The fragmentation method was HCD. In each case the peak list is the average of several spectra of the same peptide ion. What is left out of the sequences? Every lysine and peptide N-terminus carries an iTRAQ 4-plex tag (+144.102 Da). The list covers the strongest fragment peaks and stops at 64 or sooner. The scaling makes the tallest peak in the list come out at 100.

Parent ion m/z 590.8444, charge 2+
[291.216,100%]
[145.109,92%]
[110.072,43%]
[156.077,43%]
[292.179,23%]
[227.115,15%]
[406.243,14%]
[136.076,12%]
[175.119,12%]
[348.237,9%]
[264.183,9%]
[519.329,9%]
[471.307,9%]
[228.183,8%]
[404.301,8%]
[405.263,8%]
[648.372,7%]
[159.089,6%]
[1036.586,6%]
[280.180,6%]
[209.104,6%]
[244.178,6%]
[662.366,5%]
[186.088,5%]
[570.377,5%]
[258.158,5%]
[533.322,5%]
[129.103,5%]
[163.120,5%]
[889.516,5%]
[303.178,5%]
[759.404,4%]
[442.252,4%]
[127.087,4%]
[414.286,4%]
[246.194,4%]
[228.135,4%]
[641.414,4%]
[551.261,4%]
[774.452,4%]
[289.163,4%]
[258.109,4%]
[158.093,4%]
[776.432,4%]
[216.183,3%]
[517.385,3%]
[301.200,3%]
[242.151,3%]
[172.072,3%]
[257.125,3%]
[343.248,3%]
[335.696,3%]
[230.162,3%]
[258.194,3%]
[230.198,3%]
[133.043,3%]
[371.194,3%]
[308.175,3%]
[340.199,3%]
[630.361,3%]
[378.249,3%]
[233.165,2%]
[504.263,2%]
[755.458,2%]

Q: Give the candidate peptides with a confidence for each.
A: FLQEIDK
Estimated confidence: confident

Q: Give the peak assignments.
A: 145.109 -> cleaved tag; 264.183 -> a_1; 291.216 -> y_1; 292.179 -> b_1; 371.194 -> int. LQE; 405.263 -> b_2; 406.243 -> y_2; 519.329 -> y_3; 533.322 -> b_3; 630.361 -> y_4-18; 648.372 -> y_4; 662.366 -> b_4; 759.404 -> y_5-17; 776.432 -> y_5; 889.516 -> y_6

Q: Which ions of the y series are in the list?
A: y1, y2, y3, y4, y5 and y6.

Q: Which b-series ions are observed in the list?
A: b1, b2, b3 and b4.